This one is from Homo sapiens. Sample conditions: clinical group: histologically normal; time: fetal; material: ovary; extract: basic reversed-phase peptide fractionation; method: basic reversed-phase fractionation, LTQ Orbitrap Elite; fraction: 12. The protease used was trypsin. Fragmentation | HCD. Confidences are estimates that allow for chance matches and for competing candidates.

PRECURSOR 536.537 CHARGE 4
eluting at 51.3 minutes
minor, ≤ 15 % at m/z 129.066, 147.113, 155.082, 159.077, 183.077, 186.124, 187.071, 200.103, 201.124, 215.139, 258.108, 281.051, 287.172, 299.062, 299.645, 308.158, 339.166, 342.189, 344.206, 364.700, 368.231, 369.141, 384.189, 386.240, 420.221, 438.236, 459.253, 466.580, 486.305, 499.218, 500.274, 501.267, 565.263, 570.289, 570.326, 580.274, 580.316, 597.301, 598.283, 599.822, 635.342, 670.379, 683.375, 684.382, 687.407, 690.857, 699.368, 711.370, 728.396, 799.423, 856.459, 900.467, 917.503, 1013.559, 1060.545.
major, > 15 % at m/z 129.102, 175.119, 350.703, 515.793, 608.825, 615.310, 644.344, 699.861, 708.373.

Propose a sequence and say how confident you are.
TGKVDNIQAGELTEGIWRR
Confidence in the match: 99%

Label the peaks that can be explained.
129.066 internal-AG; 159.077 b2+; 175.119 y1+; 186.124 internal-GK; 187.071 internal-GE; 200.103 internal-QA; 215.139 internal-LT; 258.108 internal-AGE; 287.172 b3+; 299.645 b6-NH3++; 308.158 b6++; 344.206 y5++; 364.700 b7++; 368.231 b4-H2O+; 386.240 b4+; 459.253 y7++; 500.274 y3-NH3+; 501.267 b5+; 515.793 y8++; 580.316 y9++; 597.301 b6-H2O+; 598.283 b6-NH3+; 599.822 y10-H2O++; 608.825 y10++; 615.310 b6+; 635.342 y11-H2O++; 644.344 y11++; 670.379 y5-NH3+; 687.407 y5+; 699.368 y12-H2O++; 699.861 y12-NH3++; 708.373 y12++; 711.370 b7-NH3+; 728.396 b7+; 799.423 y6-NH3+; 856.459 b8+; 900.467 y7-NH3+; 917.503 y7+; 1013.559 y8-NH3+

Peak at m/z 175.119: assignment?
The ion y1+ gives the peak at m/z 175.119; it corresponds to the last residue (R), charge 1+.

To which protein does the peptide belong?
FACT complex subunit SSRP1 (SSRP1, Q08945), residues 37 to 55.

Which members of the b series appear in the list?
b2, b3, b4, b5, b6, b7 and b8.